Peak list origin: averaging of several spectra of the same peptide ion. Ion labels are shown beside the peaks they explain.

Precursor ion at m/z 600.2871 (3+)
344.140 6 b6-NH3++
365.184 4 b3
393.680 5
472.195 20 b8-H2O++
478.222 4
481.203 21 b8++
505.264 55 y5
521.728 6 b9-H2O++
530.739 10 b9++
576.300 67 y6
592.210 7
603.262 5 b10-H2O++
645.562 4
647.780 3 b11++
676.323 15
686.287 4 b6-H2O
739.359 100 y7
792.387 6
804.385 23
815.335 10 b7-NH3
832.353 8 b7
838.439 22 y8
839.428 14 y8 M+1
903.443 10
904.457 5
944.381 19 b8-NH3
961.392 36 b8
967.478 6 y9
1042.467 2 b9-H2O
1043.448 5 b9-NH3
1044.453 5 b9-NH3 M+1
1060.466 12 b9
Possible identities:
- QHVHSDQEVYAGTTAR (prob. 0.90)
PTMs: none | Explained intensity: 85% | Bonds covered: 6 of 15 | Residues whose order the peaks leave open: Q1-V3, H4-Q7, G12-R16

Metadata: The material is from Zea mays. Fragmentation mode: CID.